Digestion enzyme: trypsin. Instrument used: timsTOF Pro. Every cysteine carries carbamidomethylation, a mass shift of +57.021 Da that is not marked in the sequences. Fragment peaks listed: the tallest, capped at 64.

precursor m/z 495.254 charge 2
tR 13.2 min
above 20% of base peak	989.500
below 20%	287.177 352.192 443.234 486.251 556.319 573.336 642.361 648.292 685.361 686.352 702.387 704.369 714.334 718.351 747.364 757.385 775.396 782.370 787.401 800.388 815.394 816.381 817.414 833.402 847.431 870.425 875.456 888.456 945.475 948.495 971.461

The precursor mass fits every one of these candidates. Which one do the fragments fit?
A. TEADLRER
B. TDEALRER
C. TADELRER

Choose C, TADELRER.

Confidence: 99%
Fragment ions: y4^2 287.18 | y3-NH3 443.23 | p-H2O^2 486.25 | y4-NH3 556.32 | y4 573.34 | y5-NH3 685.36 | b6 686.35 | y5 702.39 | y6-NH3 800.39 | b7 815.39 | y6 817.41 | y7 888.46 | p 989.50